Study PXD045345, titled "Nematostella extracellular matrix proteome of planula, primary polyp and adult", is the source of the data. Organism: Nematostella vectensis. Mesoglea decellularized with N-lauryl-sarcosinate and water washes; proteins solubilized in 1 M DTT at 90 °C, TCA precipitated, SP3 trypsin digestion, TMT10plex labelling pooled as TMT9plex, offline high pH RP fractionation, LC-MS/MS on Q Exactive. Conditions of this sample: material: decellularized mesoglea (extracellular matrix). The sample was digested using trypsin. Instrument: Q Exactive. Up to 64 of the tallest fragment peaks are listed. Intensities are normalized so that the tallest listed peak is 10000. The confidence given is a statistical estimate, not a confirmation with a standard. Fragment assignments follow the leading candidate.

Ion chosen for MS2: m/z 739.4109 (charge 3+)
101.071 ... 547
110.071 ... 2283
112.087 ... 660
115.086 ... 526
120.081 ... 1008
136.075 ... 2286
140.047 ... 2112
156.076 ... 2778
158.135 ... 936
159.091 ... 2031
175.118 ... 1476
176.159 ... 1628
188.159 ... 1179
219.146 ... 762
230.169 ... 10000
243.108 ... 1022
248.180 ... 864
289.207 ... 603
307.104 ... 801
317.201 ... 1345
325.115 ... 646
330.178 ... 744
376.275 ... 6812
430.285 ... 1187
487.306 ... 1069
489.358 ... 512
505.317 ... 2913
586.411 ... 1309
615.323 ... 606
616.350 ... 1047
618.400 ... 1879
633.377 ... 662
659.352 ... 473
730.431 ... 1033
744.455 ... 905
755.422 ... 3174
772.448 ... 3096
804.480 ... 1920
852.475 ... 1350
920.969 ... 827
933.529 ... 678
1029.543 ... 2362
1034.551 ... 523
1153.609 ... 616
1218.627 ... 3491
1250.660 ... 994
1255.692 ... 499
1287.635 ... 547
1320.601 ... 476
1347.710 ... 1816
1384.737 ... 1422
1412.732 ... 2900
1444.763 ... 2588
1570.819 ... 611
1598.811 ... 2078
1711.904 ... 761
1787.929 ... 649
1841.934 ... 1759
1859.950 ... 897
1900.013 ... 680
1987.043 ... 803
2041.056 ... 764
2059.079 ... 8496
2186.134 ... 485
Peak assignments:
* 376.28 = y1 +K(tmt)
* 505.32 = y2 +E
* 618.40 = y3 +I
* 804.48 = y4 +W
* 933.53 = y5 +E
* 1153.61 = y7 +GY
* 1250.66 = y8 +P
* 1347.71 = y9 +P
* 1444.76 = y10 +P
* 1900.01 = y14
* 317.20 = b1 +(tmt)-S
* 430.29 = b2 +L
* 487.31 = b3 +G
* 616.35 = b4 +E
* 772.45 = b5 +R
* 1412.73 = b11
* 1598.81 = b12 +W
* 1711.90 = b13 +I
* 920.97 = b14^2+ +E
* 755.42 = b5-NH3
* 852.48 = b6-NH3
* 289.21 = a1
* 744.46 = a5
* 1384.74 = a11
* 1570.82 = a12
* 112.09 = imm(R-NH3)
* 136.08 = imm(Y)
* 159.09 = imm(W)
* 230.17 = cleaved tag
Peptide call: (tmt)-SLGERPPPGYEWIEK(tmt)
Match probability: 99%
PTMs: a TMT 6/10/11-plex tag on the N-terminus and a TMT 6/10/11-plex tag on K15
Calculated mass: 2215.2043 Da
Mass error: +3.0 ppm
Intensity explained: 56%
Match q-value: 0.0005
Species: Nematostella vectensis
Precursor neutral mass: 2215.211 Da